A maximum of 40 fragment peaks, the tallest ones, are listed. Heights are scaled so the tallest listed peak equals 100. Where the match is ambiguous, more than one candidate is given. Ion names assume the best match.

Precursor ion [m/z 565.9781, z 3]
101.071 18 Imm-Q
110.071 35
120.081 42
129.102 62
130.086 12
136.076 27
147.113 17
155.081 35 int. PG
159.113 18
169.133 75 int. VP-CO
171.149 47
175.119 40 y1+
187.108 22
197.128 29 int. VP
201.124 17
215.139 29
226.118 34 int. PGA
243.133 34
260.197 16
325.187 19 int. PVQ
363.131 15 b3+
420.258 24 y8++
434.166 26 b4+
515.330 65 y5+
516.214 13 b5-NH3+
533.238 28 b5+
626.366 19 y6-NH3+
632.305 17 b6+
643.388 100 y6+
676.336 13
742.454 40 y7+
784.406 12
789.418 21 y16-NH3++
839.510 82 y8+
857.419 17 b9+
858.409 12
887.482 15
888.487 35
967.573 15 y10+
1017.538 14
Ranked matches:
1) TNM[Oxidation]AVVPGAPVQGLVAR (confident)
PTMs: oxidation on M3
Chemical formula: C73H126N22O22S
Calculated mass: 1694.9138 Da
Taxon: Sus scrofa
Measured neutral mass: 1694.912 Da

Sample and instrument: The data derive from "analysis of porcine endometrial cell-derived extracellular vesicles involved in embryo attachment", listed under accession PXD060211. Species sampled: Sus scrofa domesticus. Experimental condition: strain: primary endometrial cells; material: extracellular vesicles from cell culture medium; medium: DMEM without fetal bovine serum. Digestion enzyme: trypsin. Instrument for these spectra: Q Exactive.